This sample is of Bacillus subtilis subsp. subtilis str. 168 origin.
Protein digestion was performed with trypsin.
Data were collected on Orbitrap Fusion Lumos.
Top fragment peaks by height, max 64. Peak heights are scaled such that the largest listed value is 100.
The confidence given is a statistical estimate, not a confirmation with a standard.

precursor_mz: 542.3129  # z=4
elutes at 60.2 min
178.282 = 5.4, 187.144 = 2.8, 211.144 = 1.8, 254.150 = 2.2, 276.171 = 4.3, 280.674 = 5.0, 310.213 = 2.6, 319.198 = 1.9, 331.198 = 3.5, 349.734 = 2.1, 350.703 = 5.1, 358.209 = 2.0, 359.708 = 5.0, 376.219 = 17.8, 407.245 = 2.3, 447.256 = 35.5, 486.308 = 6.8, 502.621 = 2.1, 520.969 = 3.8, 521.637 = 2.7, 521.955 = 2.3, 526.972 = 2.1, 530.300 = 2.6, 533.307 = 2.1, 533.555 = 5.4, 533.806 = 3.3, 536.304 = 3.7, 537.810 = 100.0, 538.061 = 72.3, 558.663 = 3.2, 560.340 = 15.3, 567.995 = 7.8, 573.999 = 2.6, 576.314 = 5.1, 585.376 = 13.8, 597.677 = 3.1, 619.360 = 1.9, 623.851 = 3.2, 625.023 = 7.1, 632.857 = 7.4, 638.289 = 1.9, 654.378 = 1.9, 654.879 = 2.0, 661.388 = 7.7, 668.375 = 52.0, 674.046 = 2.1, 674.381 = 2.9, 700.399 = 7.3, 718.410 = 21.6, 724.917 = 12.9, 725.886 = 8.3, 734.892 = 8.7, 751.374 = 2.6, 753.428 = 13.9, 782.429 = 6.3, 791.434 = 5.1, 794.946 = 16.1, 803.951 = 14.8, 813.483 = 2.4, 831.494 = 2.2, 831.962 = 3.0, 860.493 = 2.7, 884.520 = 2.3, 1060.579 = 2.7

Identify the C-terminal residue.
Lysine, i.e. K.

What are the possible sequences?
1) KFPLVLGGDHSIAIGTLAGTAK (firm, 99%)

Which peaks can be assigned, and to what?
- y3 +TAK, 319.198
- y4 +G, 376.219
- y5 +A, 447.256
- y6 +L, 560.340
- y6 2+, 280.674
- y7 +T, 661.388
- y7 2+, 331.198
- y8 +G, 718.410
- y8 2+, 359.708
- y9 +I, 831.494
- y16 2+, 734.892
- y17 2+ +L, 791.434
- b2 +KF, 276.171
- b4 +PL, 486.308
- b5 +V, 585.376
- b6 2+ +L, 349.734
- b11 2+, 576.314
- b12 2+ +I, 632.857
- b13 2+ +A, 668.375
- b14 2+ +I, 724.917
- b15 2+ +G, 753.428
- b15 3+, 502.621
- b16 2+ +T, 803.951
- b16 3+, 536.304
- b17 2+ +L, 860.493
- b17 3+, 573.999
- b18 3+ +A, 597.677
- b21 3+ +GTA, 674.046
- y4-H2O, 358.209
- y8-H2O, 700.399
- y8-H2O 2+, 350.703
- y9-H2O, 813.483
- y9-H2O 2+, 407.245
- y10-H2O, 884.520
- y16-H2O 2+, 725.886
- y17-H2O 2+, 782.429
- y18-H2O 2+, 831.962
- b12-H2O 2+, 623.851
- b16-H2O 2+, 794.946
- p-H2O 4+, 537.810
- p-NH3 4+, 538.061
- int(PL), 211.144
- int(PLV), 310.213
- b21 3+ M+1, 674.381